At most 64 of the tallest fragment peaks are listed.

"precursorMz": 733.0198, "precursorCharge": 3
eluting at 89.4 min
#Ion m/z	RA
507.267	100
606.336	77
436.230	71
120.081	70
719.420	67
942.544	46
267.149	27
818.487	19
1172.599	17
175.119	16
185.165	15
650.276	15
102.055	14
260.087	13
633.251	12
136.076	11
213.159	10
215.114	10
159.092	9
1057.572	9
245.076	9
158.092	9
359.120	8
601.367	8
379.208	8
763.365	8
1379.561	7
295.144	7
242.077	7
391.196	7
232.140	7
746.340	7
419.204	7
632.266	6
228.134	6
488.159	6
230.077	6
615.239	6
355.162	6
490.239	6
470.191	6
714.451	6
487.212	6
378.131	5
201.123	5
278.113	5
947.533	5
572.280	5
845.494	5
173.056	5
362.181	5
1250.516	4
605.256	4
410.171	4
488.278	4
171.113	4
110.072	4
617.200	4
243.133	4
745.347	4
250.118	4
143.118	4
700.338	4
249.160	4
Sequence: DGSLNYIEENDEVLVAGFGR
Match confidence: 99%
Modified residues: none; Molecular formula: C95H145N25O35; Precursor error: +1.9 ppm; Bonds covered: 14 of 19; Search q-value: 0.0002; Protein match: Small ribosomal subunit protein uS12 (RpS23, Q8T3U2); Protein positions: 88-107; Neutral mass: 2196.038 Da; Order not fixed by the main ion series: D1-G2, L4-N5, E8-D11
Peak labels: 102.055 imm E, 120.081 imm F, 136.076 imm Y, 143.118 internal-VA-CO, 158.092 y1-NH3, 171.113 internal-VA, 173.056 b2, 175.119 y1, 185.165 internal-VL-CO, 201.123 internal-SL, 213.159 internal-VL, 215.114 y2-NH3, 228.134 internal-LN, 230.077 internal-ND, 232.140 y2, 242.077 b3-H2O, 243.133 internal-IE, 245.076 internal-DE, 250.118 internal-NY-CO, 260.087 b3, 278.113 internal-NY, 355.162 b4-H2O, 359.120 internal-END, 362.181 y3-NH3, 379.208 y3, 391.196 internal-LNY, 419.204 y4-NH3, 436.230 y4, 470.191 b5-NH3, 487.212 b5, 488.159 internal-EEND, 490.239 y5-NH3, 507.267 y5, 606.336 y6, 632.266 b6-H2O, 633.251 b6-NH3, 650.276 b6, 719.420 y7, 745.347 b7-H2O, 746.340 b7-NH3, 763.365 b7, 818.487 y8, 947.533 y9, 1250.516 b11, 1379.561 b12

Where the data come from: The specimen is from Drosophila melanogaster. Digestion protease: trypsin. MS instrument: Q Exactive | fragmentation: HCD.